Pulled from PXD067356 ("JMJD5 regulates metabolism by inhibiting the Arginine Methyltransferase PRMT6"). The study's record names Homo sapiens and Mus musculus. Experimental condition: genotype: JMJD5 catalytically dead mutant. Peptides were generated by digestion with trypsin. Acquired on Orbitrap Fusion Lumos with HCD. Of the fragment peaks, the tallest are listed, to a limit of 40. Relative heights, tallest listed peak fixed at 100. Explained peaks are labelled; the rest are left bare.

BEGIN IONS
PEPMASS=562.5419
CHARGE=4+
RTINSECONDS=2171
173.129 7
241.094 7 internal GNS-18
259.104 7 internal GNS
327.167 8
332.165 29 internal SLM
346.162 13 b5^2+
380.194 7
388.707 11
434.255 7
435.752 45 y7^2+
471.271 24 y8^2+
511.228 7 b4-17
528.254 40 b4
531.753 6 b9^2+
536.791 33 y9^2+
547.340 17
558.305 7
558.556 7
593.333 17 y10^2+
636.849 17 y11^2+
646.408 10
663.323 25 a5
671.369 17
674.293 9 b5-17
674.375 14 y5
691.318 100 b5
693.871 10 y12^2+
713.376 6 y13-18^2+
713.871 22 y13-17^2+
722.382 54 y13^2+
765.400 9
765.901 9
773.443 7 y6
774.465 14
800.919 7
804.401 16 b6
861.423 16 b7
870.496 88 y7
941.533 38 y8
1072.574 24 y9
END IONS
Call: QRENYLGNSLMAPVGRWQK
ID confidence: 99%
Precursor mass error: +0.3 ppm
Bonds covered: 11 of 18
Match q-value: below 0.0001
Neutral mass: 2246.138 Da